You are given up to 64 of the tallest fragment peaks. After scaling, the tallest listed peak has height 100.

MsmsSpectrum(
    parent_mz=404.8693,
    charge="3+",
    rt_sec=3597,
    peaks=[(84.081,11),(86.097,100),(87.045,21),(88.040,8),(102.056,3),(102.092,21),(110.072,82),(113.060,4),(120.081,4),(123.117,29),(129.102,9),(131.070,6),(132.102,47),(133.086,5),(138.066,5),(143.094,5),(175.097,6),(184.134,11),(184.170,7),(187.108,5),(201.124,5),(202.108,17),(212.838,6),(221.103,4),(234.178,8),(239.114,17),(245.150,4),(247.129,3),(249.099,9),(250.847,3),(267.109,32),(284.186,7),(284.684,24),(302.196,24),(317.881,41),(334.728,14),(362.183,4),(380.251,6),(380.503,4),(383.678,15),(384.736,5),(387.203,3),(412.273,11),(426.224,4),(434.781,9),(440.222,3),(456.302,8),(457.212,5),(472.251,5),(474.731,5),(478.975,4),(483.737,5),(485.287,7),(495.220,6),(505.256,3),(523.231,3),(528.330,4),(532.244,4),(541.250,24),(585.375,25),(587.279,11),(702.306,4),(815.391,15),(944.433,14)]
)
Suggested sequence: HEIDDRLSDL
Conf.: 99%
Chemical formula: C50H81N15O20
Precursor mass error: +6.5 ppm
Matched intensity: 48%
Bond coverage: 6 of 9
Neutral mass: 1211.586 Da
Peak identities: {"86.097": "Imm-L/I", "110.072": "Imm-H", "132.102": "y1", "267.109": "b2", "541.250": "b9++", "239.114": "a2", "383.678": "b6++", "815.391": "y7-H2O", "249.099": "b2-H2O", "88.040": "Imm-D", "495.220": "b4", "472.251": "int(DRLS)", "483.737": "b8++", "474.731": "b8-H2O++", "201.124": "int(LS)", "362.183": "b3-H2O", "532.244": "b9-H2O++", "102.056": "Imm-E", "247.129": "y2", "440.222": "b7++"}

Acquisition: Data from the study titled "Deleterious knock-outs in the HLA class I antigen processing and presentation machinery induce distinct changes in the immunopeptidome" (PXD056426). Sample species: Homo sapiens. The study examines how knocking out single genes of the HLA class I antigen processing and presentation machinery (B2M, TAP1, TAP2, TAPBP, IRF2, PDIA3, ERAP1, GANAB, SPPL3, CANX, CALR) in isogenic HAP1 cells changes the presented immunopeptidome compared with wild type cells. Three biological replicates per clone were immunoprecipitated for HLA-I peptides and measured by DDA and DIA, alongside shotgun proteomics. Conditions of this sample: strain: HAP1; material: cultured cells; extract: HLA class I immunopeptides (W6/32 immunoprecipitation). Digestion: none; peptides measured without protease treatment. Fragmentation by HCD; spectra measured on Q Exactive HF.